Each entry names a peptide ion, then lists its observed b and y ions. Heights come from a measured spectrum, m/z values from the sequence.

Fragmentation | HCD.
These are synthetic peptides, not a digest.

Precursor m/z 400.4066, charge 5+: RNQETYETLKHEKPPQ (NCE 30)
147.076;400 y1,200.109;60 b3^2,244.129;350 y2,271.151;689 b2,341.182;999 y3,368.193;260 y6^2
399.210;500 b3,432.240;140 y7^2,457.242;130 y11^3,469.277;160 y4,488.782;80 y8^2,490.924;70 y12^3
528.253;90 b4,539.306;430 y9^2,598.320;120 y5,603.828;569 y10^2,685.359;250 y11^2,735.378;230 y6

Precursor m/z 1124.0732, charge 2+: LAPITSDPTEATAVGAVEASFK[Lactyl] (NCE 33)
185.128;61 b2,282.181;317 b3,395.265;51 b4,979.509;67 y9,1032.013;97 y20^2,1151.594;143 y11
1351.674;136 y13,1452.722;105 y14,1549.774;999 y15,1664.801;137 y16,1751.833;138 y17,1852.881;133 y18

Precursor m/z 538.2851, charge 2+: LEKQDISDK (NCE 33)
147.113;400 y1,243.134;300 b2,262.140;280 y2,349.172;519 y3,371.229;40 b3,417.222;729 y7^2
462.256;430 y4,481.743;260 y8^2,499.287;120 b4,577.283;480 y5,614.314;190 b5,705.341;709 y6
727.398;60 b6,814.430;30 b7,833.436;999 y7,929.457;50 b8,962.479;320 y8

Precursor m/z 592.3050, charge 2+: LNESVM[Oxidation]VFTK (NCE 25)
147.113;120 y1,228.134;999 b2,248.160;190 y2,357.177;310 b3,370.704;10 y6^2,395.229;240 y3
414.220;20 y7^2,444.209;60 b4,478.742;30 y8^2,494.297;160 y4,535.763;240 y9^2,543.277;30 b5
641.333;400 y5,690.313;20 b6,740.401;410 y6,789.381;20 b7,827.433;699 y7,936.450;10 b8
956.476;849 y8,1070.519;240 y9

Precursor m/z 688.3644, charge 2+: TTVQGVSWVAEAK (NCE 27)
147.113;50 y1,203.103;290 b2,218.150;90 y2,302.171;60 b3,347.193;60 y3,418.230;150 y4
430.230;90 b4,487.251;40 b5,517.298;100 y5,537.783;120 y10^2,586.320;30 b6,587.317;170 y11^2
637.841;10 y12^2,703.377;110 y6,790.409;460 y7,859.431;10 b8,889.478;140 y8,946.499;999 y9
1074.558;470 y10,1173.626;230 y11,1274.674;10 y12

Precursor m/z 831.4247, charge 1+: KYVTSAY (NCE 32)
182.081;110 y1,253.118;220 y2,292.166;330 b2,391.234;999 b3,441.198;200 y4,492.282;589 b4
579.314;440 b5,650.351;839 b6

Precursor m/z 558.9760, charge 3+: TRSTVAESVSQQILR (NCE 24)
175.119;140 y1,258.156;10 b2,273.156;20 b5^2,288.203;140 y2,308.674;20 b6^2,329.206;20 y5^2
372.722;140 y6^2,373.196;50 b7^2,401.287;120 y3,416.712;170 b8^2,422.256;60 y7^2,446.236;20 b4
465.772;40 y8^2,466.246;20 b9^2,509.762;90 b10^2,529.346;240 y4,545.304;130 b5,573.791;10 b11^2
616.341;140 b6,637.820;80 b12^2,657.404;240 y5,694.362;50 b13^2,744.436;999 y6,745.384;160 b7
832.416;310 b8,843.505;130 y7,930.537;120 y8,931.484;130 b9,1018.516;30 b10,1059.579;30 y9
1146.575;20 b11

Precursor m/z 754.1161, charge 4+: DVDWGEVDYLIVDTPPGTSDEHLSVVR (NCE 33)
175.119;83 y1,215.103;143 b2,330.130;96 b3,460.288;61 y4,465.241;61 y13^3,516.209;22 b4
573.372;43 y5,600.304;42 y11^2,648.831;294 y12^2,697.357;999 y13^2,702.273;43 b6,710.431;42 y6
747.881;51 y14^2,801.341;22 b7,833.419;23 y23^3,839.473;42 y7,854.929;31 y16^2,916.368;34 b8
1041.532;40 y9,1079.432;64 b9,1142.580;29 y10,1192.516;49 b10,1199.601;58 y11,1296.654;300 y12
1393.707;78 y13

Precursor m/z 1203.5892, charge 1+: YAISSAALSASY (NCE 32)
182.081;40 y1,235.108;649 b2,269.113;240 y2,340.150;90 y3,348.192;420 b3,435.224;360 b4
522.256;180 b5,540.266;70 y5,593.293;619 b6,664.330;999 b7,777.414;170 b8,864.446;70 b9

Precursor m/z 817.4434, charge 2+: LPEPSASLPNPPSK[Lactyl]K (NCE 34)
147.113;262 y1,211.144;243 b2,340.187;259 b3,347.229;137 y2,531.314;147 y4,628.366;999 y5
647.854;270 y12^2,742.409;111 y6,760.901;94 y14^2,795.425;92 b8,839.462;821 y7,952.546;130 y8
1006.520;119 b10,1039.578;156 y9,1110.615;128 y10,1197.647;124 y11,1294.700;532 y12,1423.743;111 y13

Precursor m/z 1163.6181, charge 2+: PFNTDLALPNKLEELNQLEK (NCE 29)
147.113;20 y1,245.128;60 b2,276.155;50 y2,359.171;170 b3,389.239;90 y3,460.219;110 b4
517.298;60 y4,575.246;350 b5,631.341;120 y5,688.330;140 b6,727.388;20 b13^2,727.896;30 y12^2
744.425;90 y6,759.367;330 b7,784.438;20 y13^2,791.909;10 b14^2,819.957;10 y14^2,848.451;10 b15^2
872.451;310 b8,873.468;130 y7,876.499;70 y15^2,905.473;30 b16^2,934.012;30 y16^2,969.504;110 b9
984.536;50 y17^2,1002.510;60 y8,1026.044;50 b18^2,1041.557;120 y18^2,1083.547;10 b10,1090.565;60 b19^2
1115.092;60 y19^2,1115.594;130 y9,1211.642;20 b11,1243.689;40 y10,1324.726;30 b12,1357.732;30 y11
1454.785;999 y12,1567.869;240 y13,1582.811;40 b14,1638.906;150 y14,1695.895;40 b15,1751.990;90 y15
1809.938;40 b16,1867.017;20 y16,1937.997;20 b17,1968.065;20 y17

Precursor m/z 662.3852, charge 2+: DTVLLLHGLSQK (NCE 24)
147.113;180 y1,217.082;160 b2,275.171;70 y2,316.150;460 b3,335.188;20 y6^2,362.203;410 y3
391.730;20 y7^2,429.234;649 b4,448.272;70 y8^2,475.287;80 y4,481.787;20 b9^2,504.814;470 y9^2
525.303;40 b10^2,532.309;619 y5,542.318;480 b5,554.348;390 y10^2,604.872;250 y11^2,655.403;280 b6
669.368;999 y6,782.452;849 y7,792.461;310 b7,849.483;60 b8,895.536;639 y8,962.567;230 b9
1008.620;360 y9,1049.599;70 b10,1107.688;50 y10,1177.658;120 b11

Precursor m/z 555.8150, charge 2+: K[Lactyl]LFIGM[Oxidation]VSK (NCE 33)
147.113;101 y1,234.145;227 y2,314.207;374 b2,333.213;85 y3,461.276;367 b3,480.249;44 y4
537.270;399 y5,574.360;20 b4,650.354;309 y6,797.423;999 y7,910.507;230 y8,964.517;30 b8